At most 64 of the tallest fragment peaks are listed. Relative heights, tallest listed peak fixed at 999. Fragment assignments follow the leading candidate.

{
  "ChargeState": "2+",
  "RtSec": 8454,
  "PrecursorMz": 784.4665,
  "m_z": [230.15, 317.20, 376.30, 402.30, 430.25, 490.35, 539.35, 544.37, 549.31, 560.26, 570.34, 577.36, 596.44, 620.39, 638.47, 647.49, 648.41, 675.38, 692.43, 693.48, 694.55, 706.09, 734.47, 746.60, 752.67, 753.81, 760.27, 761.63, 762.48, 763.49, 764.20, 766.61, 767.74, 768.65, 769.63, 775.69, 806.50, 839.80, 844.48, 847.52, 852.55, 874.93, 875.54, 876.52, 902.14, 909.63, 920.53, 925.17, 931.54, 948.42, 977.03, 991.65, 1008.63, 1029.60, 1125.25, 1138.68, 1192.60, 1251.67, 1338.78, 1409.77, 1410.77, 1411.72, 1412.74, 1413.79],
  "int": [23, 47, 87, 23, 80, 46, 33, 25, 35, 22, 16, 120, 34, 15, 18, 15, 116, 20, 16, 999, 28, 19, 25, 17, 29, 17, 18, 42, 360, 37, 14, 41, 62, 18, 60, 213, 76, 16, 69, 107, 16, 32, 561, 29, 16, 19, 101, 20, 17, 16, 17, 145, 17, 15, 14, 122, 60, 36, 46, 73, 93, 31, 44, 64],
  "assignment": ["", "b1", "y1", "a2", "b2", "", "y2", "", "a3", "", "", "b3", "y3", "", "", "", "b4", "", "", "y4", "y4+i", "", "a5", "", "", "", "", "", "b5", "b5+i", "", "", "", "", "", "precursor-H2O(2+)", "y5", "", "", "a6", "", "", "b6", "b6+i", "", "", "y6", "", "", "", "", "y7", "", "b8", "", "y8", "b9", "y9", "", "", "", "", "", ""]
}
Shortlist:
1. (+229.16)-SLFANIPGYK(+229.16) | confident
Molecular formula: C69[13C]8H120N14[15N]2O18
Monoisotopic mass: 1566.9176 Da
Error: +0.6 ppm
Explained intensity: 75%
Backbone bonds with an ion: 9 of 9
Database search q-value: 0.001
Protein: Ubiquitin-like modifier-activating enzyme ATG7 (ATG7, O95352)
Protein's organism: Homo sapiens
Precursor neutral mass: 1566.918 Da
Termini: one end was not made by the enzyme

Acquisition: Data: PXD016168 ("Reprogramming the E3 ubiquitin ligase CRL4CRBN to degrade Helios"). Sample organism: Homo sapiens. Conditions of this sample: run type: fraction series; strain: Jurkat; material: cells; health: T-cell acute lymphoblastic leukemia cell line; time: 4 hours; tmt channels: vehicle (DMSO) x3, ALV1 1 µM, ALV2 1 µM; fraction: 4. The protein sample was treated with trypsin for digestion. MS/MS on Orbitrap Fusion Lumos, fragmentation by CID. Low-resolution MS/MS; allow 0.5 m/z on fragment masses.